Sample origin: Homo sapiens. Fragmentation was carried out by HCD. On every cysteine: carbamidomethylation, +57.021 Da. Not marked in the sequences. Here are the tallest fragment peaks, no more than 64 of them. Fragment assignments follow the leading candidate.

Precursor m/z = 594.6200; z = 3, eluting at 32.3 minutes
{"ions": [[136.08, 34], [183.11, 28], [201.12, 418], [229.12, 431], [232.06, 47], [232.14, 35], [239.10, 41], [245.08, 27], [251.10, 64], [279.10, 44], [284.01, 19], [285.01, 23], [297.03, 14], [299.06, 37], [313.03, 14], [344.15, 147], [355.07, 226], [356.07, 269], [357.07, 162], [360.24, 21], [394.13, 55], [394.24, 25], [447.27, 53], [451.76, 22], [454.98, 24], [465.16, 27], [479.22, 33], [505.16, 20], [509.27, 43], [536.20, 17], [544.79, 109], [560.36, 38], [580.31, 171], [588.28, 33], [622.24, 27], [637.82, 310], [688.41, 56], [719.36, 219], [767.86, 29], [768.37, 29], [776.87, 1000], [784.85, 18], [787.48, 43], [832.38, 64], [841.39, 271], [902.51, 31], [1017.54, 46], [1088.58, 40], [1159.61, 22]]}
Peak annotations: b(2) (229.12), b(3) (344.15), b(5) (622.24), y(14)-H2O^2+ (768.37), a(2) (201.12), internal DYD (394.13), internal DYDA (465.16), Y immonium (136.08)
Matches: {"VEDYDAADDVQLSKTL": "60%"}